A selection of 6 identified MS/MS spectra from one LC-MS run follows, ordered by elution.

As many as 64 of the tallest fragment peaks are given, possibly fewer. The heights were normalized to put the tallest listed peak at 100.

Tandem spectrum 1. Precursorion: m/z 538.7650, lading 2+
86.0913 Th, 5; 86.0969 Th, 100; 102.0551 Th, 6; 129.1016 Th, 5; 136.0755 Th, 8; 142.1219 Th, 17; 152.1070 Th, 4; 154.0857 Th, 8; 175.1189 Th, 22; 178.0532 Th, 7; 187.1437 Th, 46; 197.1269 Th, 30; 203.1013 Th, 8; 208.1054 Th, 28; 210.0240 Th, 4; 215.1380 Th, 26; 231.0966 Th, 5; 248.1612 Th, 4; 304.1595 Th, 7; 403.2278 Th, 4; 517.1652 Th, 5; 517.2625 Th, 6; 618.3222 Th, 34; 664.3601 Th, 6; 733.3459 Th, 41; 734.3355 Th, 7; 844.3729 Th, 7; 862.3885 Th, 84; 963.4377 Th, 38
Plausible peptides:
1. LTEDTNVER | 0.99
What each peak is: immonium L/I (86.0969), immonium E (102.0551), y1+ (175.1189), a2+ (187.1437), b2-H2O+ (197.1269), int. TE-CO (203.1013), b2+ (215.1380), int. TE (231.0966), y2+ (304.1595), y3+ (403.2278), y5+ (618.3222), y6+ (733.3459), y7-H2O+ (844.3729), y7+ (862.3885), y8+ (963.4377)

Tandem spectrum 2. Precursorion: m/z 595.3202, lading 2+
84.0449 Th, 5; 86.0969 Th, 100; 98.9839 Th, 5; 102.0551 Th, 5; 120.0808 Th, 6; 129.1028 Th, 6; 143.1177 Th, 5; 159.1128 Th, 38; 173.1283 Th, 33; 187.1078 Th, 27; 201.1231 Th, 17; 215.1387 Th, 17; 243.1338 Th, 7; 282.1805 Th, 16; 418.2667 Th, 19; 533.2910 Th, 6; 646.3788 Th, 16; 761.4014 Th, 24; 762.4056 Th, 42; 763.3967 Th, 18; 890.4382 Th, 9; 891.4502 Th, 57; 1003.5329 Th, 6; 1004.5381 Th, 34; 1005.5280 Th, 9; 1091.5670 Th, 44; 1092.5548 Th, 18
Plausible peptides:
1. VSLEDLDSALK | 0.99
What each peak is: immonium E-H2O (84.0449), immonium L/I (86.0969), immonium E (102.0551), y1-H2O+ (129.1028), a2+ (159.1128), int. SL-CO (173.1283), b2+ (187.1078), int. SL (201.1231), int. LE-CO (215.1387), int. LE (243.1338), b3-H2O+ (282.1805), y4+ (418.2667), y5+ (533.2910), y6+ (646.3788), y7+ (761.4014), y8+ (890.4382), y9+ (1003.5329)

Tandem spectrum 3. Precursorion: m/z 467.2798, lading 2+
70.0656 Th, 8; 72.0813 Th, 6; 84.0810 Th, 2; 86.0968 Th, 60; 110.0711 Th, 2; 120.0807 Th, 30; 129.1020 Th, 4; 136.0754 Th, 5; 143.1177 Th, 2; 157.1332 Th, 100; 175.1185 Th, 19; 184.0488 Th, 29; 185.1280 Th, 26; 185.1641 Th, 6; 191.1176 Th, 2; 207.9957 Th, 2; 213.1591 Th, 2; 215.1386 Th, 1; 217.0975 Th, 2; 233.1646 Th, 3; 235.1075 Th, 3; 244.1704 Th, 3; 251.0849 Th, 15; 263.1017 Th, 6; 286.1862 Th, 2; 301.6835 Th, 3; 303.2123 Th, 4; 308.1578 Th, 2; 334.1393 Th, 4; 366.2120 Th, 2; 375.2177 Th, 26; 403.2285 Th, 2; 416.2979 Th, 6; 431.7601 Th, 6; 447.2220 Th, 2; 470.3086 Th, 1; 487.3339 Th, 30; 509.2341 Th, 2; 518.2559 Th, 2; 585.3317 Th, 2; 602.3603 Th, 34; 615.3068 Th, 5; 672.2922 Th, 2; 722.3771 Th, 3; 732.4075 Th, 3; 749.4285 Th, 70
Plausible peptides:
1. AIFDALKR | 0.99
What each peak is: immonium K-NH3 (84.0810), immonium L/I (86.0968), immonium F (120.0807), a2+ (157.1332), y1+ (175.1185), b2+ (185.1280), int. FD-CO (235.1075), y4++ (244.1704), int. FD (263.1017), y2-NH3+ (286.1862), y5++ (301.6835), y2+ (303.2123), int. FDA (334.1393), y6-H2O++ (366.2120), y6++ (375.2177), y3+ (416.2979), y7++ (431.7601), b4+ (447.2220), y4-NH3+ (470.3086), y4+ (487.3339), b5+ (518.2559), y5-NH3+ (585.3317), y5+ (602.3603), y6-NH3+ (732.4075), y6+ (749.4285)

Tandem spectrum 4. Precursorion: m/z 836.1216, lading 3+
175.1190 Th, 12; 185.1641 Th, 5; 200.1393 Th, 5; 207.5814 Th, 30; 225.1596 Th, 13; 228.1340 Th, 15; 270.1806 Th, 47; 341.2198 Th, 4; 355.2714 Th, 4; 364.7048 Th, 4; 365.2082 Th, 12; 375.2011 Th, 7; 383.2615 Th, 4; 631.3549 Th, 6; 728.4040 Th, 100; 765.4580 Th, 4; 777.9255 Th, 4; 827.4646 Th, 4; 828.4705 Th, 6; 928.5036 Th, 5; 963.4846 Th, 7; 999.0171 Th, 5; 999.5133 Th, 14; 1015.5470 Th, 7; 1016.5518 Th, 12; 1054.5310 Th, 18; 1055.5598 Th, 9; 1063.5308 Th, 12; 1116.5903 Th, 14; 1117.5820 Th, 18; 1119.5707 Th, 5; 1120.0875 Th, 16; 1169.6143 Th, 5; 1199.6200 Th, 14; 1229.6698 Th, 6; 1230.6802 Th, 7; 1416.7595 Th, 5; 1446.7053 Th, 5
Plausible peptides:
1. VAVIQATVGDHWLTSTVPSAQAVR | 0.90
What each peak is: y1+ (175.1190), b3+ (270.1806), y7++ (364.7048), b4+ (383.2615), y6+ (631.3549), y7+ (728.4040), b8-NH3+ (765.4580), y8+ (827.4646), y9+ (928.5036), y10+ (1015.5470), y11+ (1116.5903), y12+ (1229.6698), y12+ iso1 (1230.6802)

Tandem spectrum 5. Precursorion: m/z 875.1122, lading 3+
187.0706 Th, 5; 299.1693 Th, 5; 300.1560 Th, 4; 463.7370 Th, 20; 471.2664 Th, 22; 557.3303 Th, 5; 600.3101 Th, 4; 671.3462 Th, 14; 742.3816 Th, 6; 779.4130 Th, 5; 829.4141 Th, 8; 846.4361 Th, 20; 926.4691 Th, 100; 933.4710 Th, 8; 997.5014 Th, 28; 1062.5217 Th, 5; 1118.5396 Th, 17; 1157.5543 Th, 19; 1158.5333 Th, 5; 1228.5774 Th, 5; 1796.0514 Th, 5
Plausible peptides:
1. ALTALSLGDDAEALGEVAPSAAEPQAR | 0.90
What each peak is: int. DA (187.0706), int. LGE (300.1560), y9++ (463.7370), y4+ (471.2664), b6+ (557.3303), y5+ (600.3101), y6+ (671.3462), y7+ (742.3816), y8+ (829.4141), y9+ (926.4691), y10+ (997.5014), b12+ (1157.5543)

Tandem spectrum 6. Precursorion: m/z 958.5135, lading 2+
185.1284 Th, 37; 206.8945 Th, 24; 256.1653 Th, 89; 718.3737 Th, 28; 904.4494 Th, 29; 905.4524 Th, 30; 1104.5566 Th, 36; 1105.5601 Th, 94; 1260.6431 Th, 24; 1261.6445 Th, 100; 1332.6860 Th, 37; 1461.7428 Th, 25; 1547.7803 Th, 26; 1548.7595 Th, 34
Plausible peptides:
1. LAALSEAGVSIWLDDLSR | 0.90
What each peak is: b2+ (185.1284), b3+ (256.1653), y6+ (718.3737), y7+ (904.4494), y7+ iso1 (905.4524), y9+ (1104.5566), y11+ (1260.6431), y14+ (1547.7803)

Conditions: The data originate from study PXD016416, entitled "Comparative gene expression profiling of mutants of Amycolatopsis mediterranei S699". Sample: Amycolatopsis mediterranei S699. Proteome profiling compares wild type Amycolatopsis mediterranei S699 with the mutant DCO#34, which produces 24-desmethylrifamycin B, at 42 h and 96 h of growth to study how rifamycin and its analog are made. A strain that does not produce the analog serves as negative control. The sample: material: cells. The proteins underwent trypsin digestion. MS instrument: Q Exactive.